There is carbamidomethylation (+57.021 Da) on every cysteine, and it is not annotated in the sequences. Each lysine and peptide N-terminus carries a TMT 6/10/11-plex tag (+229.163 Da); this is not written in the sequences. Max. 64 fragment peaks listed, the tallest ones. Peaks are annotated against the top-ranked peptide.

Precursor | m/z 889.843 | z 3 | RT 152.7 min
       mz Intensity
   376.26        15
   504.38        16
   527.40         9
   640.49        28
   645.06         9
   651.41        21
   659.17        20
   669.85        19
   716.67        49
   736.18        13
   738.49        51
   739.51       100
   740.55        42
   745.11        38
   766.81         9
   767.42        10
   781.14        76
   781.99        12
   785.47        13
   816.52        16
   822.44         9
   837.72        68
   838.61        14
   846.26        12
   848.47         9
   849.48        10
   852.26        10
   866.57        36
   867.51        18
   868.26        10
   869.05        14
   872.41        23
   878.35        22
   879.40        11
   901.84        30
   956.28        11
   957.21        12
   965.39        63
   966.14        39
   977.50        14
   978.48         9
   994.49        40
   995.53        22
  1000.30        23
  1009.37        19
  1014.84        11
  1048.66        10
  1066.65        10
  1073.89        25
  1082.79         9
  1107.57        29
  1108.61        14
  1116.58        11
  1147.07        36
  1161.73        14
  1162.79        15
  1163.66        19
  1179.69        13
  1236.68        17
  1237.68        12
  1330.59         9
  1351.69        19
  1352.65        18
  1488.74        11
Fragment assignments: 376.26 y1, 504.38 y2, 527.40 b3, 640.49 b4, 651.41 y3, 659.17 b10²⁺, 716.67 b11²⁺, 738.49 y4, 739.51 b5, 740.55 b5 iso1, 745.11 y10²⁺, 781.14 b12²⁺, 837.72 b13²⁺, 848.47 y5-H2O, 849.48 y5-NH3, 852.26 y12²⁺, 866.57 y5, 867.51 y5 iso1, 901.84 b14²⁺, 965.39 y14²⁺ or b15²⁺, 977.50 y6-NH3, 978.48 y6-NH3 iso1, 994.49 y6, 995.53 y6 iso1, 1009.37 b16²⁺, 1014.84 y15²⁺, 1048.66 b8-H2O, 1066.65 b8, 1082.79 b17²⁺, 1107.57 y7, 1108.61 y7 iso1, 1147.07 b18²⁺, 1161.73 b9-H2O, 1179.69 b9, 1236.68 y8, 1237.68 y8 iso1, 1351.69 y9, 1352.65 y9 iso1, 1488.74 y10
Shortlist:
* ILALVPETIHDELQQSFQK (99%)
Modified residues: only the fixed ones; Chemical formula: C116[13C]8H201N27[15N]2O35; Matched intensity: 73%; Bond coverage: 15 of 18; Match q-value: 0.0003; Source protein: DNA primase small subunit (PRIM1, P49642); Protein positions: 243-261; Observed mass: 2666.507 Da; Order taken from the database: I1-A3, P6-E7

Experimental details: Sample: Homo sapiens. Sample details: fraction: 2. Proteolysis was carried out with trypsin. The measurements used Orbitrap Fusion Lumos as the mass spectrometer and CID for fragmentation. MS2 resolution: low (0.5 m/z tolerance).